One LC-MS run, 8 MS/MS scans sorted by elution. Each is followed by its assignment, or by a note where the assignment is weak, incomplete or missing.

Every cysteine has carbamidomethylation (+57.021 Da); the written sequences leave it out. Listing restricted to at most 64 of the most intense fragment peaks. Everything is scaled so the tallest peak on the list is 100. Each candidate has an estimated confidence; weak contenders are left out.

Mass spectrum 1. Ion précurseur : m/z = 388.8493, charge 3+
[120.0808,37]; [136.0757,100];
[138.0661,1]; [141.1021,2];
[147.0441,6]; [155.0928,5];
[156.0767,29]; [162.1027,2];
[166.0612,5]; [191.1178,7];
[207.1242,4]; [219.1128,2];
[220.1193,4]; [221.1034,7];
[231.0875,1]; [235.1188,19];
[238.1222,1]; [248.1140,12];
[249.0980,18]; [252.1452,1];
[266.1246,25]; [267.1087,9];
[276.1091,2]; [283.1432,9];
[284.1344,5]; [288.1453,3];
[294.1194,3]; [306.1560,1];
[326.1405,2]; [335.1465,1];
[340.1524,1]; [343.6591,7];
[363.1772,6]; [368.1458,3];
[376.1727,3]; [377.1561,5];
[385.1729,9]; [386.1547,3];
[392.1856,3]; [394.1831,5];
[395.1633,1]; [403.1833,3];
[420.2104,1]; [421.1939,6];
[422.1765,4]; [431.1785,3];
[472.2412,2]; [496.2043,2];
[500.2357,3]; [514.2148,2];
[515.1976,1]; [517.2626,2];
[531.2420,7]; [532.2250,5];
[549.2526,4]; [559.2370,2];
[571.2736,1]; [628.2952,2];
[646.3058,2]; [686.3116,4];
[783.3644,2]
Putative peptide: not identified

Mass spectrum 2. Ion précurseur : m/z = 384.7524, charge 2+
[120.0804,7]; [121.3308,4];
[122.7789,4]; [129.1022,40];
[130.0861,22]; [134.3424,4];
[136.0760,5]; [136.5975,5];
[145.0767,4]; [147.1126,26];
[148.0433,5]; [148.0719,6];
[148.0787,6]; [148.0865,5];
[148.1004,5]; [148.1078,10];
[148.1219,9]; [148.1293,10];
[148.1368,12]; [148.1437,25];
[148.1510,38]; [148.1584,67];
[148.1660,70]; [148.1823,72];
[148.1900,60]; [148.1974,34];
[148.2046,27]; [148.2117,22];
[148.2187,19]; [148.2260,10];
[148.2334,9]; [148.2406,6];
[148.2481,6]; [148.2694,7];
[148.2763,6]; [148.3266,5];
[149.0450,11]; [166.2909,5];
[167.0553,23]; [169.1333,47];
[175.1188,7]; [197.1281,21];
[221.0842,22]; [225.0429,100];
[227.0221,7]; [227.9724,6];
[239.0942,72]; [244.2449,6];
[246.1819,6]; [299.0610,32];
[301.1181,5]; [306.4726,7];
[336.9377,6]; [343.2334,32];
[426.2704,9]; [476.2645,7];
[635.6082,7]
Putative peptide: PVKTPVK (35%)
Identified fragments:
- 129.1022: y1-18
- 130.0861: y1-17
- 147.1126: y1
- 169.1333: a2
- 197.1281: b2
- 246.1819: y2
- 343.2334: y3
- 426.2704: b4

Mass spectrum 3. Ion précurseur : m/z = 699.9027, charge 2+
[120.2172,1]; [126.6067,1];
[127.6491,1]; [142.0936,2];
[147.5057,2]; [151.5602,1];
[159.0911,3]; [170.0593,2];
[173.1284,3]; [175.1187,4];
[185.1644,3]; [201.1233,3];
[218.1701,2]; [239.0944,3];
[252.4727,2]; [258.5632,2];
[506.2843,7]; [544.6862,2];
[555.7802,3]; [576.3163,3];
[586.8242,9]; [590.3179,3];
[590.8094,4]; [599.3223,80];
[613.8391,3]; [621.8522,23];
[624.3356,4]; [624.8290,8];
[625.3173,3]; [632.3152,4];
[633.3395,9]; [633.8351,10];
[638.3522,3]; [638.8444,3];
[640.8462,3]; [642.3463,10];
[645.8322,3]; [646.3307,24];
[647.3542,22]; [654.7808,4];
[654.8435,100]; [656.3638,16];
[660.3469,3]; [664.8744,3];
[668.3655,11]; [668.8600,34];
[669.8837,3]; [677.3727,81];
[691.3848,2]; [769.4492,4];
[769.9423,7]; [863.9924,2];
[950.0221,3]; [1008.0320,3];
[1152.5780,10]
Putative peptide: not identified

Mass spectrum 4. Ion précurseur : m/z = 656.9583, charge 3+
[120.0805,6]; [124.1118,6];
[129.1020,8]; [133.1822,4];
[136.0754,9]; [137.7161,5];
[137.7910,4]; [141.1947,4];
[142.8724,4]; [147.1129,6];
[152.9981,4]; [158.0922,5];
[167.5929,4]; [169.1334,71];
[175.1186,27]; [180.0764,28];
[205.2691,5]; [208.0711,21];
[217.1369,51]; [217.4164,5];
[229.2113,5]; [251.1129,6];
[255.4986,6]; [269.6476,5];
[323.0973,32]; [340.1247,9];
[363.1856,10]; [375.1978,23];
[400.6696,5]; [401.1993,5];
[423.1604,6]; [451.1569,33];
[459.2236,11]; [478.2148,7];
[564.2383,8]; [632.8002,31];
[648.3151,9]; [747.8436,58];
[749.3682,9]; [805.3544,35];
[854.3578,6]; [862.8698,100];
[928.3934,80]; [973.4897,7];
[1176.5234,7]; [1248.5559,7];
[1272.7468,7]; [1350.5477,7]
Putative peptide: IMDDTEAFEREQEAER (99%)
Mods: none
Bonds covered: 8 of 15
Identified fragments:
- 120.0805: imm. F
- 158.0922: y1-17
- 175.1186: y1
- 217.1369: a2
- 375.1978: y3
- 459.2236: y7^2
- 632.8002: y10^2
- 747.8436: y12^2
- 805.3544: y13^2
- 854.3578: y14-17^2
- 862.8698: y14^2
- 928.3934: y15^2
- 1176.5234: y9-17

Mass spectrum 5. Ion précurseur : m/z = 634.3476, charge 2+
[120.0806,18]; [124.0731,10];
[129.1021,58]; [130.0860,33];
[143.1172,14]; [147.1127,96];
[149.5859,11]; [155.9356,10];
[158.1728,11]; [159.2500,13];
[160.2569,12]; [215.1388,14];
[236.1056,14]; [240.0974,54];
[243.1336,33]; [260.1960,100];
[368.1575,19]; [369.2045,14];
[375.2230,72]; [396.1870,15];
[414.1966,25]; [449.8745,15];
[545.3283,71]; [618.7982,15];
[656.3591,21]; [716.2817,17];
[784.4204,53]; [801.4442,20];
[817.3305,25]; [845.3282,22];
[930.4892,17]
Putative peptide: no reliable match

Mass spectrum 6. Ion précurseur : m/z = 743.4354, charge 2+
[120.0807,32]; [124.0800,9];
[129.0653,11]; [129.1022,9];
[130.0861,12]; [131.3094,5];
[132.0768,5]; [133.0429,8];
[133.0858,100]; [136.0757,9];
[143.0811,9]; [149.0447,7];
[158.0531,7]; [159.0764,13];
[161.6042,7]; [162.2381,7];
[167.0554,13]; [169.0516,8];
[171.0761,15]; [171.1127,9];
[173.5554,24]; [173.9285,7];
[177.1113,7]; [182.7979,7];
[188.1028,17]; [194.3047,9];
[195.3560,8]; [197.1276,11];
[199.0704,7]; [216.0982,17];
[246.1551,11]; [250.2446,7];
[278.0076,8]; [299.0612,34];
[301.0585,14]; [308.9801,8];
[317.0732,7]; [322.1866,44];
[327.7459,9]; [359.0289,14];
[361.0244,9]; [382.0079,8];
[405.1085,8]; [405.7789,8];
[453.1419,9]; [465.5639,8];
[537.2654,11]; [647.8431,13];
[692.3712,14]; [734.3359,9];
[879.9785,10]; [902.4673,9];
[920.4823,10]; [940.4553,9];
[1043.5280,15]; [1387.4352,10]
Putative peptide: none found

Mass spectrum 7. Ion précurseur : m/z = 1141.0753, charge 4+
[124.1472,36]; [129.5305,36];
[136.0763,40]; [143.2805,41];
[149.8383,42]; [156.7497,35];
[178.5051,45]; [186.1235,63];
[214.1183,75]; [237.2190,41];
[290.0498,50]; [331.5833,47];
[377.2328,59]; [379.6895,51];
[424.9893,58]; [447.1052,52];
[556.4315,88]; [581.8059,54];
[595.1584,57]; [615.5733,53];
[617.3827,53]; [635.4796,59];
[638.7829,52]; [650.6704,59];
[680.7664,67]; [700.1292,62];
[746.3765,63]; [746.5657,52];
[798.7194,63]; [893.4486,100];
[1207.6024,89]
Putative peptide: none found

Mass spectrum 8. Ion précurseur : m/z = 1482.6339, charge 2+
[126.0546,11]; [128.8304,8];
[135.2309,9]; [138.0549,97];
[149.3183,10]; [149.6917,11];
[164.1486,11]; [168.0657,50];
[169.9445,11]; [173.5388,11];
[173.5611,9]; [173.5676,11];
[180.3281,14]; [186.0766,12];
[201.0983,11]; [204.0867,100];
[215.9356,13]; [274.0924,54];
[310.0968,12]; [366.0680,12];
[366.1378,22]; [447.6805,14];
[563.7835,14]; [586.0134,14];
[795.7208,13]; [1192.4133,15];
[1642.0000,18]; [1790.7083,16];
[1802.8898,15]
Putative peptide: not identified

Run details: Digest: trypsin. Measurements were performed with Orbitrap Fusion as the instrument.